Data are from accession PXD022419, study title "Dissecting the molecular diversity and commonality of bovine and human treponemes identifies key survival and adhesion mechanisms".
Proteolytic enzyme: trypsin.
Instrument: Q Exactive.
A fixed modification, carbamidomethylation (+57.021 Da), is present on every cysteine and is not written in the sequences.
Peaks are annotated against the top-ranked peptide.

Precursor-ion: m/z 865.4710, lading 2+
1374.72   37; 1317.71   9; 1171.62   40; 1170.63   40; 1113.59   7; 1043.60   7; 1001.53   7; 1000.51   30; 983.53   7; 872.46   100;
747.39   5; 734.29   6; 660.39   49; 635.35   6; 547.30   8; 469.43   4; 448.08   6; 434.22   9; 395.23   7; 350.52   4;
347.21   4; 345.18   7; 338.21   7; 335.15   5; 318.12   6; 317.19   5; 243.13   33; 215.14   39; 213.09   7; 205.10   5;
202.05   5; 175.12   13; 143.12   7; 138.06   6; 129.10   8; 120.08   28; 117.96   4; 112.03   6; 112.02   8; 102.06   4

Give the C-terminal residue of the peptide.
R = arginine.

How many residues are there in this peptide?
Length: 15 residues.

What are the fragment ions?
- 175.12: y1
- 335.15: y2
- 434.22: y3
- 547.30: y4
- 660.39: y5
- 872.46: y7
- 1000.51: y8
- 1113.59: y9
- 1170.63: y10
- 1317.71: y11
- 1374.72: y12
- 243.13: b2
- 318.12: y2-NH3
- 338.21: b3-H2O
- 395.23: b4-H2O
- 102.06: a1
- 215.14: a2
- 205.10: int. GF
- 213.09: int. PD
- 120.08: imm F

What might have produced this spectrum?
ELLGFGIQPDILVCR (0.99)

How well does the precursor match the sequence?
The m/z should be 865.4689 in theory, so the error is +2.4 ppm.